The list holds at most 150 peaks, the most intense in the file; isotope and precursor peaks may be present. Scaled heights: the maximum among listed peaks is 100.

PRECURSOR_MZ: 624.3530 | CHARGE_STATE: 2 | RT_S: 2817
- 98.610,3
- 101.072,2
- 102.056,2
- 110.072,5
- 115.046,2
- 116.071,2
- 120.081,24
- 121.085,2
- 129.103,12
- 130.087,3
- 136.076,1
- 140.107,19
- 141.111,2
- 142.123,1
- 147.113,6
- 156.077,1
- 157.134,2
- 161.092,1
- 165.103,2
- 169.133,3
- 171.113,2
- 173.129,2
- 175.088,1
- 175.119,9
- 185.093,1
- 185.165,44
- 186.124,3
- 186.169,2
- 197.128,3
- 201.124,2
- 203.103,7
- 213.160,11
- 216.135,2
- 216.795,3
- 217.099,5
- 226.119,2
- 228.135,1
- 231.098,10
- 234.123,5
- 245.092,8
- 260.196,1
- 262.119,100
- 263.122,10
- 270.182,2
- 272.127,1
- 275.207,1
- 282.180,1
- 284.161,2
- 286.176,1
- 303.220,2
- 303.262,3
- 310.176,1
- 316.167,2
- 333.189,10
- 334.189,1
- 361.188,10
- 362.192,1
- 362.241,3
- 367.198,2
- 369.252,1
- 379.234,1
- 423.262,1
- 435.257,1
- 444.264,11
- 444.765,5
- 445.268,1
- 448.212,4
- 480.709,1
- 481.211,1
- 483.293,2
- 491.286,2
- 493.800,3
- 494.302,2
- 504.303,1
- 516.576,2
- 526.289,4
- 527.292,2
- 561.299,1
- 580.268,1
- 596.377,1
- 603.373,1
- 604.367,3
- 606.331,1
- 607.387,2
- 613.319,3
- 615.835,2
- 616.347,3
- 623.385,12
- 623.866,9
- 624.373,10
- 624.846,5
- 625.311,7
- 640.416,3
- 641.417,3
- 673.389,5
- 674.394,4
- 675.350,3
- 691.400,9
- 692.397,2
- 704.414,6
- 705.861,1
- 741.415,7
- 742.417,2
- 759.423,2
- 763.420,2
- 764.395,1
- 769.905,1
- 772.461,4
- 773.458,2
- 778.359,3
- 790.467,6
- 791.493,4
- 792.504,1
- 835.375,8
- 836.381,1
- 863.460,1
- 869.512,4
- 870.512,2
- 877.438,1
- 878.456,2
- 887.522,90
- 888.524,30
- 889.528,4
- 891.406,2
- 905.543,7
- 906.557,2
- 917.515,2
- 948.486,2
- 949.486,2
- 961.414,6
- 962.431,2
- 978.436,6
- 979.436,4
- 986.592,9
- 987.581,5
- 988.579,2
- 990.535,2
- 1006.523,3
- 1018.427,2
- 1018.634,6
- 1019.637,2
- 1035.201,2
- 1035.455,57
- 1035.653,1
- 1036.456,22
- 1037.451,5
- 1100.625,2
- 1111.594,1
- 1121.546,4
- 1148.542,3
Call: FNVPVSLESKK
Confidence: 99%
Mods: none
Precursor mass error: -0.6 ppm
Share of listed intensity explained: 49%
Bond coverage: 10 of 10
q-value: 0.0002
Observed mass: 1246.691 Da
Order not fixed by the main ion series: none
Peak assignments: 147.113 = y1, 275.207 = y2, 362.241 = y3, 491.286 = y4, 604.367 = y5, 691.400 = y6, 790.467 = y7, 887.522 = y8, 444.264 = y8²⁺, 986.592 = y9, 493.800 = y9²⁺, 1100.625 = y10, 262.119 = b2, 361.188 = b3, 129.103 = y1-H2O, 130.087 = y1-NH3, 673.389 = y6-H2O, 772.461 = y7-H2O, 869.512 = y8-H2O, 435.257 = y8-H2O²⁺, 245.092 = b2-NH3, 234.123 = a2, 333.189 = a3, 615.835 = prec-NH3²⁺, 169.133 = internal VP-CO, 173.129 = internal SL-CO, 197.128 = internal VP, 201.124 = internal SL, 216.135 = internal SK, 284.161 = internal PVS, 526.289 = internal PVSLE, 613.319 = internal PVSLES, 102.056 = imm E, 120.081 = imm F, 121.085 = imm F M+1, 263.122 = b2 M+1, 362.192 = b3 M+1, 444.765 = y8²⁺ M+1, 445.268 = y8²⁺ M+2, 494.302 = y9²⁺ M+1, 527.292 = internal PVSLE M+1, 674.394 = y6-H2O M+1, 692.397 = y6 M+1, 773.458 = y7-H2O M+1, 870.512 = y8-H2O M+1, 888.524 = y8 M+1, 889.528 = y8 M+2

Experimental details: The sample under study is from Homo sapiens. Sample conditions: strain: U2OS; material: cells (histone gel bands from total extract). Enzyme: trypsin. Fragmentation was carried out by HCD, with Q Exactive HF as the instrument.